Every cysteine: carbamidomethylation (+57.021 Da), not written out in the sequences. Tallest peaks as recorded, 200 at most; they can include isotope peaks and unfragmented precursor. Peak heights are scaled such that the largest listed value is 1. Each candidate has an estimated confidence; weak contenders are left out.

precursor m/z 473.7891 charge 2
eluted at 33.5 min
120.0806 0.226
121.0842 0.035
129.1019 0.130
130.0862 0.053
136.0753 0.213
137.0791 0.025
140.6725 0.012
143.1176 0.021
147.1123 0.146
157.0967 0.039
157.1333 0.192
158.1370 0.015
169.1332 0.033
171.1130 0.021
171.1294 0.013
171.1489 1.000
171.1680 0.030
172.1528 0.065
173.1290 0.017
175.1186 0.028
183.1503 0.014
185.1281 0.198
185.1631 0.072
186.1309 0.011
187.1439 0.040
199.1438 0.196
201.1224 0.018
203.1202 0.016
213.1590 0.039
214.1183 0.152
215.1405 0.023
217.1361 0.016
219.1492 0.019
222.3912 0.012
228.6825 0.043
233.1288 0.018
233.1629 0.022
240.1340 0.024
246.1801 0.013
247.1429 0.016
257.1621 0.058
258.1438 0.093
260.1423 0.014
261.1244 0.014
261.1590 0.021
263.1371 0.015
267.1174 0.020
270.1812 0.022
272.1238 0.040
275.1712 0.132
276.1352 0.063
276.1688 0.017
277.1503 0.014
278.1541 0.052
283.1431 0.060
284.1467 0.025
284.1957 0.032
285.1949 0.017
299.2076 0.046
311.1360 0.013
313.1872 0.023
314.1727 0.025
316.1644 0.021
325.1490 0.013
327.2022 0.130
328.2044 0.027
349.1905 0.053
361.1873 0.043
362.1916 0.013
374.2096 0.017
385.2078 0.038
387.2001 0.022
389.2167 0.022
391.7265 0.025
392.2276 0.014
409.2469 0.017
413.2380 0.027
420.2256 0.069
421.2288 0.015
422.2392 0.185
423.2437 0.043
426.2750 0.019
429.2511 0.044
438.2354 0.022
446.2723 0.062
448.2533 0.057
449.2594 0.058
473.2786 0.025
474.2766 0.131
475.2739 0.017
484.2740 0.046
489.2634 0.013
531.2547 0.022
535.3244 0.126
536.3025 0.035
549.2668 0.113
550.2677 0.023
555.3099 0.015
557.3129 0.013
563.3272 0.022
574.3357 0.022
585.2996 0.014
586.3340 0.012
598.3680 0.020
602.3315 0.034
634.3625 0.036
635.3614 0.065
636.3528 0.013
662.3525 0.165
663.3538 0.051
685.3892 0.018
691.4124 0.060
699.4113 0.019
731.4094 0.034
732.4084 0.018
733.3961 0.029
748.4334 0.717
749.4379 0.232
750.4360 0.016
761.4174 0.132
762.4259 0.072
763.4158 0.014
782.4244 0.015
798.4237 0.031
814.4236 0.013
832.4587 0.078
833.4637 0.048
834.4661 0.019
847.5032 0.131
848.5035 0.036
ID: VVGGVLFQK - 99%
Monoisotopic mass: 945.5648 Da; Share of listed intensity explained: 55%; Bonds covered: 8 of 8; Neutral mass: 945.564 Da; Order not shown by the fragments: none
Peak labels: 147.1123: y1, 275.1712: y2, 422.2392: y3, 535.3244: y4, 691.4124: y6, 748.4334: y7, 847.5032: y8, 199.1438: b2, 313.1872: b4, 129.1019: y1-H2O, 130.0862: y1-NH3, 257.1621: y2-H2O, 258.1438: y2-NH3, 731.4094: y7-NH3, 171.1489: a2, 157.0967: VG internal, 185.1631: VL-CO internal, 213.1590: VL internal, 214.1183: VGG internal, 233.1629: LF-CO internal, 261.1590: LF internal, 270.1812: GVL internal, 276.1352: FQ internal, 327.2022: GGVL internal, 389.2167: LFQ internal, 120.0806: immonium F, 121.0842: immonium F iso1, 172.1528: a2 iso1, 328.2044: GGVL internal iso1, 423.2437: y3 iso1, 732.4084: y7-NH3 iso1, 749.4379: y7 iso1, 750.4360: y7 iso2, 848.5035: y8 iso1

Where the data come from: Protein digestion was performed with trypsin. The measurements used Q Exactive HF as the mass spectrometer and HCD for fragmentation.